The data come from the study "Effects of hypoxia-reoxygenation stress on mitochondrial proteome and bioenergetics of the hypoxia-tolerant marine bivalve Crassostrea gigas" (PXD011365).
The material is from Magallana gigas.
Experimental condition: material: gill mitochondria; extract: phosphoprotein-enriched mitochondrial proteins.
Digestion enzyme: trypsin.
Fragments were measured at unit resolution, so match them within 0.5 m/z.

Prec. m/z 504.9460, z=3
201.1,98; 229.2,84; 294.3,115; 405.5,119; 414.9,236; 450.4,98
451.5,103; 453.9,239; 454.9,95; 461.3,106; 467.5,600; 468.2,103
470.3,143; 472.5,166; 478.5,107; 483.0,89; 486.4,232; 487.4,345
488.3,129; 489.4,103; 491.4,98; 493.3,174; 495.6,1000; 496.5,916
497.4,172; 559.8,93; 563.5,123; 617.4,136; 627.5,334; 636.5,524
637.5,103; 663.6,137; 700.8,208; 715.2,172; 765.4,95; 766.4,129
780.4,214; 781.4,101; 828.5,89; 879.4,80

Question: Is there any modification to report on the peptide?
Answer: Modifications to report: none.

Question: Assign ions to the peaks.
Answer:
- 828.5: y7
- 414.9: y7^2
- 450.4: y8^2 +A
- 636.5: y11^2 +EDK
- 700.8: y12^2 +K
- 467.5: y12^3
- 563.5: b10^2
- 627.5: y11-18^2
- 468.2: b4-18
- 879.4: b8-18

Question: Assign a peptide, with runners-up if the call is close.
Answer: {"LKEDKAPDIDIQK": "almost certain, 98%"}

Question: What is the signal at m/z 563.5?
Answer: m/z 563.5 is due to b10^2, that is, the first 10 residues (LKEDKAPDID), charge 2+.

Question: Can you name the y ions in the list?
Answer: y7, y8, y11 and y12.

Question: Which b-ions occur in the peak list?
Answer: b10.

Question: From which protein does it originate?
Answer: Glycine--tRNA ligase (CGI_10023418, K1QBV3), residues 26 to 38 (other genes whose proteins hold it: 3).